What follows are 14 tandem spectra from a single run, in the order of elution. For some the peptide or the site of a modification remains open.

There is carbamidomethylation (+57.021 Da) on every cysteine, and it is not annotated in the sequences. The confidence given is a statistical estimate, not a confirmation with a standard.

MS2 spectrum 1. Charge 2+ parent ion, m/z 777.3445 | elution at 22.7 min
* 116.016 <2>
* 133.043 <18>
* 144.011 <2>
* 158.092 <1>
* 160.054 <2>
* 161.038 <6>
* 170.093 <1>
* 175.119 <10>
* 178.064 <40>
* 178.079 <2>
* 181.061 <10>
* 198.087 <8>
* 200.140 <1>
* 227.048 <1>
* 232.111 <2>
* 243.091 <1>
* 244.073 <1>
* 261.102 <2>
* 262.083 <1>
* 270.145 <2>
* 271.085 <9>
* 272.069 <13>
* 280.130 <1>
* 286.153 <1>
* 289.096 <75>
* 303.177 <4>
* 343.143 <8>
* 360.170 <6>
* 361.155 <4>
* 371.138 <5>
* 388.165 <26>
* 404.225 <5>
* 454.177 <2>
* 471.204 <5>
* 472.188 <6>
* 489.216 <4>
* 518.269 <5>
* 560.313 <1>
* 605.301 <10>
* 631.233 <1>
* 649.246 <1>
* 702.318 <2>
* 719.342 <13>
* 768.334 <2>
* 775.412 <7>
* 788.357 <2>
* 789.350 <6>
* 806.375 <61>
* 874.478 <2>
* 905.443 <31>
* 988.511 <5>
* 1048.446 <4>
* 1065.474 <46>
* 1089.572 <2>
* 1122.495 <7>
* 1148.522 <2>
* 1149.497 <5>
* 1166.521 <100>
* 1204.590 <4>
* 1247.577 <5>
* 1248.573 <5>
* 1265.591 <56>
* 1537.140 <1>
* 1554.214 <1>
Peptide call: CQVTCVSNSNTQR 0.99
Mods: only the fixed ones; Molecular formula: C58H100N22O24S2; Explained intensity: 82%; Protein: Uncharacterized protein (MEDL_50208, A0A8S3TVX0); Position in protein: 134-146
Peak identities: 133.043 is a1, 158.092 is y1-17, 175.119 is y1, 261.102 is a2, 271.085 is b2-18, 272.069 is b2-17, 286.153 is y2-17, 289.096 is b2, 303.177 is y2, 343.143 is VTC-18 internal, 361.155 is VTC internal, 371.138 is b3-17, 388.165 is b3, 404.225 is y3, 471.204 is b4-18, 472.188 is b4-17, 489.216 is b4, 518.269 is y4, 605.301 is y5, 631.233 is b5-18, 649.246 is b5, 702.318 is y6-17, 719.342 is y6, 768.334 is precursor-18^2, 788.357 is y7-18, 789.350 is y7-17, 806.375 is y7, 905.443 is y8, 1048.446 is y9-17, 1065.474 is y9, 1149.497 is y10-17, 1166.521 is y10, 1247.577 is y11-18, 1248.573 is y11-17, 1265.591 is y11

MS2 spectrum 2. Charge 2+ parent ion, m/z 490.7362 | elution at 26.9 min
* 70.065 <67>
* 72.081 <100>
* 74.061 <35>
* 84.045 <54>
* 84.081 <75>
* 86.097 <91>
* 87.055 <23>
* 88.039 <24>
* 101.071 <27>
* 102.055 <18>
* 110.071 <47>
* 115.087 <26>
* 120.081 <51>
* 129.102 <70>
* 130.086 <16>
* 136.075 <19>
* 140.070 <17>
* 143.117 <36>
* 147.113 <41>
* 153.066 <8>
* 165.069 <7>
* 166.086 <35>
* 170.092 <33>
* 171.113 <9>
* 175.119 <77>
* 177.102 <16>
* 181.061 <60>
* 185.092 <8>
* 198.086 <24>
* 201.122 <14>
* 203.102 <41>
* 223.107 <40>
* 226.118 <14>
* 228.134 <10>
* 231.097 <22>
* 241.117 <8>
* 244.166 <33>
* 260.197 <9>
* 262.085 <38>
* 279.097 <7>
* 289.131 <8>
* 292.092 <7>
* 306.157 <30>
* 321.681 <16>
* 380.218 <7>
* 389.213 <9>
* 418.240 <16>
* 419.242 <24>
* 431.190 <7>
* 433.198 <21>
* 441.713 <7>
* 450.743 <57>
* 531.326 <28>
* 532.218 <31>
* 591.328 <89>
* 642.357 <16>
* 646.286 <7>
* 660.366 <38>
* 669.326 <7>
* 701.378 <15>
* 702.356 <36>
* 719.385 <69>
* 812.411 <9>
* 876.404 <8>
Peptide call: NM(ox)QTALMR 0.99
Mods: oxidation on M2; Molecular formula: C38H69N13O13S2; Explained intensity: 33%
Peak identities: 74.061 is imm(T), 84.045 is imm(Q-17), 86.097 is imm(L/I), 87.055 is a1, 101.071 is imm(Q), 175.119 is y1, 198.086 is b2-64, 262.085 is b2, 289.131 is y2-17, 306.157 is y2, 419.242 is y3, 591.328 is y5, 701.378 is y6-18, 702.356 is y6-17, 719.385 is y6

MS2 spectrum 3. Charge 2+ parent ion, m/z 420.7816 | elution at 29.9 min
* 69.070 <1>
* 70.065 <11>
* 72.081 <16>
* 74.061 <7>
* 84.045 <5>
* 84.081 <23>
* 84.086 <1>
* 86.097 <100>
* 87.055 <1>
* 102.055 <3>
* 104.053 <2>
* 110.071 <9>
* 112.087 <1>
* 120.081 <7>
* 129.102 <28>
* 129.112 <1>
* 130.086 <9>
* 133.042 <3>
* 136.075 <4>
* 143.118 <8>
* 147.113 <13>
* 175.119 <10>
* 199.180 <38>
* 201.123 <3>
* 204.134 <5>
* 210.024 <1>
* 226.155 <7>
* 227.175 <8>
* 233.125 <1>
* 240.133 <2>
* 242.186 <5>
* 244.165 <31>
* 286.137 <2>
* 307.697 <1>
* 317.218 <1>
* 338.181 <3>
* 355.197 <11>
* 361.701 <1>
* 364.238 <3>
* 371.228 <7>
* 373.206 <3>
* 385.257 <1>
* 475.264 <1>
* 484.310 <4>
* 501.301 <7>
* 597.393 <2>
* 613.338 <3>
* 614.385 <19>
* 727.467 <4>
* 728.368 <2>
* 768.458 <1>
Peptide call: LILKEPK 0.95
Mods: none; Molecular formula: C40H73N9O10; Explained intensity: 77%; Protein: Pyruvate kinase (MEDL_68275, A0A8S3VRA1); Position in protein: 199-205
Peak identities: 70.065 is imm(P), 84.045 is imm(E-18), 84.081 is imm(K-17), 86.097 is imm(L/I), 102.055 is imm(E), 129.102 is y1-18, 130.086 is y1-17, 147.113 is y1, 199.180 is a2, 226.155 is y2-18, 227.175 is b2, 242.186 is LK internal, 244.165 is y2, 307.697 is y5^2, 355.197 is y3-18, 364.238 is y6^2, 371.228 is LKE internal, 373.206 is y3, 484.310 is ILKE internal, 501.301 is y4, 597.393 is b5, 614.385 is y5, 727.467 is y6

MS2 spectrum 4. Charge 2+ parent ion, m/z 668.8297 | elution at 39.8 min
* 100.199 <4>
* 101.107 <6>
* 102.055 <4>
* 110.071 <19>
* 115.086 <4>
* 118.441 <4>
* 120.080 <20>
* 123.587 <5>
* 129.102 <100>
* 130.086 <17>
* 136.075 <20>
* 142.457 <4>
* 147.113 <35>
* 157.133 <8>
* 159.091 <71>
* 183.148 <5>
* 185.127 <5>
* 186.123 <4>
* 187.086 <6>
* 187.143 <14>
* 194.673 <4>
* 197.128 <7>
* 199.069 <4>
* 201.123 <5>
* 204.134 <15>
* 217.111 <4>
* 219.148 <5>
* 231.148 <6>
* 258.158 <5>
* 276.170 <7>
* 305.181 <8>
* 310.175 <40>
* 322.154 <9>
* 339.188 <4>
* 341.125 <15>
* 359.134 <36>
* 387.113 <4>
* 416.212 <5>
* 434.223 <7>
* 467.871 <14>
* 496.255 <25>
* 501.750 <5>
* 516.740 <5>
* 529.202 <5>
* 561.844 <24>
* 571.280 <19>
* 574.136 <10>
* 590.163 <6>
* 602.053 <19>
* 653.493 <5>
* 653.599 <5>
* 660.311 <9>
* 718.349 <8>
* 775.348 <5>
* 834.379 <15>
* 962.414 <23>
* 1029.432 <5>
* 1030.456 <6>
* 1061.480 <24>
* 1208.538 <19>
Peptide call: KFVEDFHETGK 0.99
Mods: none; Molecular formula: C61H89N15O19; Explained intensity: 43%; Protein: Uncharacterized protein (MEDL_12583, A0A8S3QXK3); Position in protein: 85-95
Peak identities: 101.107 is a1, 102.055 is imm(E), 110.071 is imm(H), 120.080 is imm(F), 129.102 is y1-18, 130.086 is y1-17, 147.113 is y1, 186.123 is y2-18, 204.134 is y2, 258.158 is b2-18, 276.170 is b2, 305.181 is y3, 416.212 is y4-18, 434.223 is y4, 516.740 is b8^2, 529.202 is EDFH internal, 571.280 is y5, 660.311 is precursor-17^2, 718.349 is y6, 962.414 is y8, 1061.480 is y9

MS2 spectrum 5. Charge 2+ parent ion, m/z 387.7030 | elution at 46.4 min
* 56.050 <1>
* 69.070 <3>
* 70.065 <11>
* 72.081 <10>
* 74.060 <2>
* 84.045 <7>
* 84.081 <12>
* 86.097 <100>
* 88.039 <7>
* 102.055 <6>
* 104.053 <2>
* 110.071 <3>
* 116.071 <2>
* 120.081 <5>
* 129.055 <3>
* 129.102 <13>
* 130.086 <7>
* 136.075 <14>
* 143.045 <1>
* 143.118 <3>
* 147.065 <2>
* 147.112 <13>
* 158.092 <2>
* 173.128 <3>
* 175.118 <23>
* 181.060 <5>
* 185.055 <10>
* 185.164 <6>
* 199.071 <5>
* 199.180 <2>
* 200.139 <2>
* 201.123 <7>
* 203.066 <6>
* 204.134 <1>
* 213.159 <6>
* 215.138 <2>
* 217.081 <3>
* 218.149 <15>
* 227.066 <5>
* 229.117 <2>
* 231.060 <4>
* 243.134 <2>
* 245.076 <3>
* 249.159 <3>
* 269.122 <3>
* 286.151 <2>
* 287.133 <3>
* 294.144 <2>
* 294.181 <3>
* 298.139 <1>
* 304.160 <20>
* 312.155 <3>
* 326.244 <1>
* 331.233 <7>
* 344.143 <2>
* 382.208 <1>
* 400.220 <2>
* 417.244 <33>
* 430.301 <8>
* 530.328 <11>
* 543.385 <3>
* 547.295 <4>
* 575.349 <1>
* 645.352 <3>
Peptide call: EDIGNVK 0.65
Peak identities: 72.081 is imm(V), 84.045 is imm(E-18), 84.081 is imm(K-17), 86.097 is imm(L/I), 88.039 is imm(D), 102.055 is a1, 129.102 is y1-18, 130.086 is y1-17, 147.112 is y1, 201.123 is DI-28 internal, 217.081 is a2, 227.066 is b2-18, 229.117 is DI internal, 245.076 is b2, 400.220 is y4-17, 417.244 is y4, 530.328 is y5, 645.352 is y6

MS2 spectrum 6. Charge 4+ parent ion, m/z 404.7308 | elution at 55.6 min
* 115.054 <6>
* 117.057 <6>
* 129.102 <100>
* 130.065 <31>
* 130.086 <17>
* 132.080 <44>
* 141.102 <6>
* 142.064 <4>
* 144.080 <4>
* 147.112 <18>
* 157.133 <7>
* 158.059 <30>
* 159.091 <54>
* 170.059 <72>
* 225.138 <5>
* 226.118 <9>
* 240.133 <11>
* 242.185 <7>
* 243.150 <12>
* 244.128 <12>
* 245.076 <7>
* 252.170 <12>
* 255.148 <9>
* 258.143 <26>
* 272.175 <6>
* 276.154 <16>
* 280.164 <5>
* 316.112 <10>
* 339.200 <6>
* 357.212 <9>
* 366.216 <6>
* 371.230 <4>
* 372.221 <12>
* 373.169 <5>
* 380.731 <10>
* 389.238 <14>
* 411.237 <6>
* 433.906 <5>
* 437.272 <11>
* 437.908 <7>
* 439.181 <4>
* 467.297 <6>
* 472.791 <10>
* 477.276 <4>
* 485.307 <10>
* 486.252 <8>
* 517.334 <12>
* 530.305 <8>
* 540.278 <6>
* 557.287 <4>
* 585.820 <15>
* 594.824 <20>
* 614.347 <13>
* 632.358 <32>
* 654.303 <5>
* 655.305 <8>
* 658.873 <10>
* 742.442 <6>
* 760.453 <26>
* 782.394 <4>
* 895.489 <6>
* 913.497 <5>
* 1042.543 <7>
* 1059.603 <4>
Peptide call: no reliable match

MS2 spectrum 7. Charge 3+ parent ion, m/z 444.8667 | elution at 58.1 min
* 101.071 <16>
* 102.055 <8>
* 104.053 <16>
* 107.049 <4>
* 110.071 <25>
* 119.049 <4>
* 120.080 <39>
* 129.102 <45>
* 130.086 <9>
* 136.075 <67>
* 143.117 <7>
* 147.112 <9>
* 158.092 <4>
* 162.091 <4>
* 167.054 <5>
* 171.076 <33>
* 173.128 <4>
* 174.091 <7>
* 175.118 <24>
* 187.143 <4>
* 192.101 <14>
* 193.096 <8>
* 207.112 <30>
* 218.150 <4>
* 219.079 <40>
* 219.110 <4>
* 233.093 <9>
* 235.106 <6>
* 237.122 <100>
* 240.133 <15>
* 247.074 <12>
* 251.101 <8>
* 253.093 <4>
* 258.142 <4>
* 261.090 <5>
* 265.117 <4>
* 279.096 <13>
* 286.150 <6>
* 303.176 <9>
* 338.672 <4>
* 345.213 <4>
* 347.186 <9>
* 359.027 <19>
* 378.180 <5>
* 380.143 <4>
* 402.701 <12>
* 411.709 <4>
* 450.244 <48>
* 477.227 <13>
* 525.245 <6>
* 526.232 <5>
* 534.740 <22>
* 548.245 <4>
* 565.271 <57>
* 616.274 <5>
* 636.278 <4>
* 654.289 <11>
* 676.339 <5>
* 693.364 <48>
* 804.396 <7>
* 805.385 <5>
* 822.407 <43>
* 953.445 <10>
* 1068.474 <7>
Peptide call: no confident match

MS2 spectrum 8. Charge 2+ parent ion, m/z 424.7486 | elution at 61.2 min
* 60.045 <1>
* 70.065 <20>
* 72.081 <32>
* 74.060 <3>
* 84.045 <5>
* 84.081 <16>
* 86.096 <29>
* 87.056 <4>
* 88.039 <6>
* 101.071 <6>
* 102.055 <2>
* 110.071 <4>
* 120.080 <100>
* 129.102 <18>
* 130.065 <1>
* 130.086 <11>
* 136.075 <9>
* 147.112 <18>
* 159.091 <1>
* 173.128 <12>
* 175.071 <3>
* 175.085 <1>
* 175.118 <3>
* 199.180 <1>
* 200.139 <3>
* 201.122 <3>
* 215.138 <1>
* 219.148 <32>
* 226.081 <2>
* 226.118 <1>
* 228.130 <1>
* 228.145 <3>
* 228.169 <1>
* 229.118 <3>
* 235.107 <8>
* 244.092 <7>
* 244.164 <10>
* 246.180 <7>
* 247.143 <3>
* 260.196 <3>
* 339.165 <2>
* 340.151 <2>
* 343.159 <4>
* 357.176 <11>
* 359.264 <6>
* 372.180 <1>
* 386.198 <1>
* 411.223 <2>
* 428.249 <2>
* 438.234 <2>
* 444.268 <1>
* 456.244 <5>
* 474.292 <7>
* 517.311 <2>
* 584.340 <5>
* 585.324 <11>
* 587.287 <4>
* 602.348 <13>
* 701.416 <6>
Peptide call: FVQDLVK 0.99
Mods: none; Molecular formula: C40H65N9O11; Explained intensity: 75%
Peak identities: 72.081 is imm(V), 84.045 is imm(Q-17), 84.081 is imm(K-17), 86.096 is imm(L/I), 88.039 is imm(D), 101.071 is imm(Q), 120.080 is imm(F), 129.102 is y1-18, 130.086 is y1-17, 147.112 is y1, 201.122 is DL-28 internal, 219.148 is a2, 228.169 is y2-18, 229.118 is DL internal, 244.092 is QD internal, 246.180 is y2, 247.143 is b2, 343.159 is VQD internal, 357.176 is QDL internal, 359.264 is y3, 456.244 is VQDL internal, 474.292 is y4, 584.340 is y5-18, 585.324 is y5-17, 602.348 is y5, 701.416 is y6

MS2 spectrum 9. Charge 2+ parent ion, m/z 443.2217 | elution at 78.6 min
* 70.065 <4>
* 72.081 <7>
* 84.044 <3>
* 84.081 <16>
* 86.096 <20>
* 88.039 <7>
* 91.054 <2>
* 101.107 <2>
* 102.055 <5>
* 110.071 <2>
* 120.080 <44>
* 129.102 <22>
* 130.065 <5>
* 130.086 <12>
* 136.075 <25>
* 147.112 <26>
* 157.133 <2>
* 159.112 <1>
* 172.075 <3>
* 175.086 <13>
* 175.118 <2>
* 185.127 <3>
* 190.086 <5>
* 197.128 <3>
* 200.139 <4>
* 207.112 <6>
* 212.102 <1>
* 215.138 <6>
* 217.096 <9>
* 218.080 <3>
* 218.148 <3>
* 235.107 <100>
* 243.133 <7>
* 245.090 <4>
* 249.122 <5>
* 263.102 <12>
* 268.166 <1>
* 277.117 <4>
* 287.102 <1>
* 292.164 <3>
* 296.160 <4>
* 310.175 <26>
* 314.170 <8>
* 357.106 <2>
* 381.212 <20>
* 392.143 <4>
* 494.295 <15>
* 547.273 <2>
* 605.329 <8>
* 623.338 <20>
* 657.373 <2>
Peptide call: unassigned

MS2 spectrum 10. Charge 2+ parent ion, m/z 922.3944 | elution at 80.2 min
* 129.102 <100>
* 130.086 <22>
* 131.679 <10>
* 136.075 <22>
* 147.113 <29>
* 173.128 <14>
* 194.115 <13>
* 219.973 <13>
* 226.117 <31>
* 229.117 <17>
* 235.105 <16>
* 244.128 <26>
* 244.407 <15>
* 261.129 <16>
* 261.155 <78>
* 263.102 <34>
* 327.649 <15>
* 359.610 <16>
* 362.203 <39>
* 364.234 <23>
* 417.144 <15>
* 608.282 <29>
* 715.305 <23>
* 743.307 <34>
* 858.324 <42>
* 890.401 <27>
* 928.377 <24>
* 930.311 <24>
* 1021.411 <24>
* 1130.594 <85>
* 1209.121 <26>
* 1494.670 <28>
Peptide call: FDIDDHDYM(ox)NSLTNK 0.90
Mods: oxidation on M9; Molecular formula: C78H114N20O30S; Explained intensity: 44%; Protein: 1-phosphatidylinositol-5-phosphate 4-kinase (MEDL_59302, A0A8S3UTM7); Position in protein: 94-108
Peak identities: 129.102 is y1-18, 130.086 is y1-17, 136.075 is imm(Y), 147.113 is y1, 235.105 is a2, 244.128 is y2-17, 261.155 is y2, 263.102 is b2, 362.203 is y3, 858.324 is b7

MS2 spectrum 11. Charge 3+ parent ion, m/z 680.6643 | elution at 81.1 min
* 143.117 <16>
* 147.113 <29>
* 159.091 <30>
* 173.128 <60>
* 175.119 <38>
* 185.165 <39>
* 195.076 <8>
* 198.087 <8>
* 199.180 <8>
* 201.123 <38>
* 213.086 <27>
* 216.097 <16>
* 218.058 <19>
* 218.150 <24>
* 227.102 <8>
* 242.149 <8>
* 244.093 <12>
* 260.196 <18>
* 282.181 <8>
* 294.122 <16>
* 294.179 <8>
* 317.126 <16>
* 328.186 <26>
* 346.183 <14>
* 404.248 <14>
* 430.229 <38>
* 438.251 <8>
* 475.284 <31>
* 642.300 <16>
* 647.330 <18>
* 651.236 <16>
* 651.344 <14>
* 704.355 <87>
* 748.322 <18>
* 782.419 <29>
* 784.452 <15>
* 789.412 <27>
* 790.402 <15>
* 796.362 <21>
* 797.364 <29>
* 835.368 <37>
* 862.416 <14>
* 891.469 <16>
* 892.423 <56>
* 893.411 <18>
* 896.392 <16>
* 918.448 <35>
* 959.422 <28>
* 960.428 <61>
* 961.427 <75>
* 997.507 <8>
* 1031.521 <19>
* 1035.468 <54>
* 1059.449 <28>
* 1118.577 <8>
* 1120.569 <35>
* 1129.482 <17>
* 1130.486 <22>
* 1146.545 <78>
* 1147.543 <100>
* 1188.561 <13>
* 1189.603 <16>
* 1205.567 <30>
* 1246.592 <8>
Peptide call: SIAIHEGPDDLGMGGDAGSLK 0.99
Mods: none; Molecular formula: C85H138N24O32S; Explained intensity: 29%
Peak identities: 147.113 is y1, 173.128 is a2, 198.087 is AGS-18 internal, 201.123 is b2, 216.097 is AGS internal, 244.093 is GDA internal, 260.196 is y2, 404.248 is y4, 475.284 is y5, 647.330 is y7, 651.344 is b6, 704.355 is y8, 892.423 is y10, 1035.468 is b10, 1205.567 is b12

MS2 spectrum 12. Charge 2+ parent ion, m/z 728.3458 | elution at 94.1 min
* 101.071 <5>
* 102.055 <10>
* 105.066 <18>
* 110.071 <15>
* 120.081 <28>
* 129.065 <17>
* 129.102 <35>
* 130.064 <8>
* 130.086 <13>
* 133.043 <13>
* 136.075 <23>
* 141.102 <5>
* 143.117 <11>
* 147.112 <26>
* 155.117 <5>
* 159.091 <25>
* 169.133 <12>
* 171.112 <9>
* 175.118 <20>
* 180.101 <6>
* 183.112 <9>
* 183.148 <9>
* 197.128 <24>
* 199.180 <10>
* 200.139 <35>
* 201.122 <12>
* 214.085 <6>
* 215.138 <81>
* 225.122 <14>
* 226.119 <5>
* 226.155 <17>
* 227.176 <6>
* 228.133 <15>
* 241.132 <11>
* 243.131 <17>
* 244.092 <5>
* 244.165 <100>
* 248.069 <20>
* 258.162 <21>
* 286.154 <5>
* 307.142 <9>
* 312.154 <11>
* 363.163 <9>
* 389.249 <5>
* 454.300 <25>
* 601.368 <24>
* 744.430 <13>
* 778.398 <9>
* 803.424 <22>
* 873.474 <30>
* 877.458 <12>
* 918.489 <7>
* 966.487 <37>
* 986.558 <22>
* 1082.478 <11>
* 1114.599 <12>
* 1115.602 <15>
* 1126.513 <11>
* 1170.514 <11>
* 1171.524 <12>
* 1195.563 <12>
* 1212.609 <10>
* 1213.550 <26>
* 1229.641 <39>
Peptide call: EISCYSDFPIPK 0.99
Mods: only the fixed ones; Molecular formula: C66H98N14O21S; Explained intensity: 51%; Protein: Flavin-containing monooxygenase (MEDL_14074, A0A8S3QUC0); Position in protein: 65-76
Peak identities: 102.055 is a1, 120.081 is imm(F), 129.102 is y1-18, 130.086 is y1-17, 133.043 is imm(C(cam)), 136.075 is imm(Y), 147.112 is y1, 183.112 is IS-18 internal, 201.122 is IS internal, 215.138 is a2, 225.122 is b2-18, 226.155 is y2-18, 243.131 is b2, 244.165 is y2, 248.069 is SC internal, 312.154 is b3-18, 454.300 is y4, 601.368 is y5, 803.424 is y7, 966.487 is y8, 1126.513 is y9, 1213.550 is y10

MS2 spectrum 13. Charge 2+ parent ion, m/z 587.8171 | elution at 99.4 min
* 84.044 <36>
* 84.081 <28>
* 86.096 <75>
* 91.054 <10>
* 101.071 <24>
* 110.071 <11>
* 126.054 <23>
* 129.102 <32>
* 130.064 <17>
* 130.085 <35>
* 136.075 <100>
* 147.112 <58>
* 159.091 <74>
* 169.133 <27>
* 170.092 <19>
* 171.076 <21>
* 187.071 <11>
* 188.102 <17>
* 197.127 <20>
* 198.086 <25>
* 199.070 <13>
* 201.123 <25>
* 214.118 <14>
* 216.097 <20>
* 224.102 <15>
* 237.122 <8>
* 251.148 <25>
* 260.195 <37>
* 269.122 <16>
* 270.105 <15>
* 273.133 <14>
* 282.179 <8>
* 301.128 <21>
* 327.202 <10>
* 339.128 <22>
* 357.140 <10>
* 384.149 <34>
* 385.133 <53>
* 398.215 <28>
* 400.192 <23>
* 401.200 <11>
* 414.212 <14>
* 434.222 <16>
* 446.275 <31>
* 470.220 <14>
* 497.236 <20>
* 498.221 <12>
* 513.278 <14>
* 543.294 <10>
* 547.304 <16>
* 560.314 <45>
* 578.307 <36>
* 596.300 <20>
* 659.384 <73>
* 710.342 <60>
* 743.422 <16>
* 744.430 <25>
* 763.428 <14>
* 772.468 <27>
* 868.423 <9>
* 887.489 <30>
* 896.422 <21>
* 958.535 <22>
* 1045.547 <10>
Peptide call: not identified

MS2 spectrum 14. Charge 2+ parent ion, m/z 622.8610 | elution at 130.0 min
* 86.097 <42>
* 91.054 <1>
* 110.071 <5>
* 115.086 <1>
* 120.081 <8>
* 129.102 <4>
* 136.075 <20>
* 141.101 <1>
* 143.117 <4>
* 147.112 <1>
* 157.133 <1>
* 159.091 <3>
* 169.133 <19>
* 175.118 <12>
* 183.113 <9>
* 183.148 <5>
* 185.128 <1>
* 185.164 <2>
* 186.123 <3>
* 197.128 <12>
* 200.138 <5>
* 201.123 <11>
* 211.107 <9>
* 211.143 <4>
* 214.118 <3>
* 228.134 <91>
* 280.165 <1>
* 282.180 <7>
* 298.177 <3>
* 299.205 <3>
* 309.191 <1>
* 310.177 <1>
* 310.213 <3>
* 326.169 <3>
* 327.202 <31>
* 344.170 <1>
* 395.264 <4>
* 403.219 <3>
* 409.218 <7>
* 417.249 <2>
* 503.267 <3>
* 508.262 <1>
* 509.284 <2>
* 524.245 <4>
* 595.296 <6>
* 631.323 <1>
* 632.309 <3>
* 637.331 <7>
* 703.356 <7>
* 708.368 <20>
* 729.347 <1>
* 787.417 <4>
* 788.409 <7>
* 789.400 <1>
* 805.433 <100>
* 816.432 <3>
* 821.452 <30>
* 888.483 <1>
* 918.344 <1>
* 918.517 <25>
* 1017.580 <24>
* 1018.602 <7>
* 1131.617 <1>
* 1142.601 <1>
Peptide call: LNVLPLSFWR 0.99
Mods: none; Molecular formula: C61H93N15O13; Explained intensity: 69%; Protein: Leucine-rich repeat-containing protein 59 (MEDL_29533, A0A8S3SCM0); Position in protein: 92-101
Peak identities: 86.097 is imm(L/I), 120.081 is imm(F), 159.091 is imm(W), 175.118 is y1, 183.113 is LS-18 internal, 183.148 is LP-28 internal, 186.123 is NV-28 internal, 200.138 is a2, 201.123 is LS internal, 211.107 is b2-17, 211.143 is LP internal, 214.118 is NV internal, 228.134 is b2, 280.165 is PLS-18 internal, 298.177 is PLS internal, 299.205 is a3, 309.191 is b3-18, 310.177 is b3-17, 310.213 is VLP internal, 327.202 is b3, 344.170 is y2-17, 403.219 is y6^2, 508.262 is y3, 595.296 is y4, 631.323 is PLSFW internal, 787.417 is y6-18, 788.409 is y6-17, 805.433 is y6, 918.517 is y7, 1017.580 is y8, 1131.617 is y9

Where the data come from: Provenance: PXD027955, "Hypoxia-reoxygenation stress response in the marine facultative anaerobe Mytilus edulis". The sample comes from Mytilus edulis. The sample: material: digestive gland mitochondria; extract: phosphoprotein enrichment; treatment: hypoxia-reoxygenation (10 min anoxia, 15 min reoxygenation). Cleavage enzyme: trypsin. What were the spectra measured on? Q Exactive.